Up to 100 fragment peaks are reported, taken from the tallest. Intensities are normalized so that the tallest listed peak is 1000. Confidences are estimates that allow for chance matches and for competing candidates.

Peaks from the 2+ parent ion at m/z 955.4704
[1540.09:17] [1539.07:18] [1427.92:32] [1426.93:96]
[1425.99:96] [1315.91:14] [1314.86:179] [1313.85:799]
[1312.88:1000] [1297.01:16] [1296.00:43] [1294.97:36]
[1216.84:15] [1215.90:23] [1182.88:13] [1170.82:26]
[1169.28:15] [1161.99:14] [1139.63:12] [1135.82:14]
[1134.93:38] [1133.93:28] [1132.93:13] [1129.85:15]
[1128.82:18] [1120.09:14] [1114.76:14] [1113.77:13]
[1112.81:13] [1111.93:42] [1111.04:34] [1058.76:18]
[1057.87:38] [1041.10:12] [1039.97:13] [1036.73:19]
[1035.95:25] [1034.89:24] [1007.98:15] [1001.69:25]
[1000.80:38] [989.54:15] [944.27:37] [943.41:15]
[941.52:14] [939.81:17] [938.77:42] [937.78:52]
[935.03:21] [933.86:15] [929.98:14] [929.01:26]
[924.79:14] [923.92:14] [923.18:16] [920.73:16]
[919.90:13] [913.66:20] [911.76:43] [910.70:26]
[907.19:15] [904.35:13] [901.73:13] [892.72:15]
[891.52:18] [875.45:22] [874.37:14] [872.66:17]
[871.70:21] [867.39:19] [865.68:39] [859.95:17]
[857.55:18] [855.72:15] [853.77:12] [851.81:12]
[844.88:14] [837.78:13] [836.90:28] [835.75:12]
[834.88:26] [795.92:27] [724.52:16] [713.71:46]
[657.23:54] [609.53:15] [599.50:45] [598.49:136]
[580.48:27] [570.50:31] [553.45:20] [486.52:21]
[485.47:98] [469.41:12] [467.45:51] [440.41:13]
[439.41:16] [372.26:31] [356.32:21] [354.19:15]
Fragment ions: b3 372.26, b4-H2O 467.45, b4 485.47, b4 isotope 486.52, a5 570.50, b5-H2O 580.48, b5 598.49, b5 isotope 599.50, y10 2+ 657.23, y11 2+ 713.71, y13 2+ 834.88, b8 910.70, y7 1000.80, y7 isotope 1001.69, b9 1057.87, b9 isotope 1058.76, y9 1215.90, y9 isotope 1216.84, y10-H2O 1294.97, y10 1312.88, y10 isotope 1313.85, y11 1425.99, y11 isotope 1426.93
Sequences that fit: {"ELEIIPSQFEDTWFR": "firm, 99%"}
Theoretical neutral mass: 1908.9258 Da | Mass error: +0.2 ppm | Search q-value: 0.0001 | Measured neutral mass: 1908.926 Da | Stretches of unproven order: E1-L2, S7-Q8, E10-R15

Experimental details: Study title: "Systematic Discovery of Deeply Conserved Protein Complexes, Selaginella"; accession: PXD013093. Sampled organism(s): Selaginella moellendorffii. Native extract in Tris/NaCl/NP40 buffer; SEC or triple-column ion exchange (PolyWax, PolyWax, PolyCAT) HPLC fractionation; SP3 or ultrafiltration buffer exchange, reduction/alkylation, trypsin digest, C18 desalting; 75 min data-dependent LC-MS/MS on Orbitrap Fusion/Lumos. The sample: run type: fraction series; material: green tissue; extract: native protein extract, size exclusion chromatography; fraction: SEC fraction 20. enzyme=trypsin. Spectrometer: Orbitrap Fusion Lumos. Fragment m/z values are accurate only to about 0.5.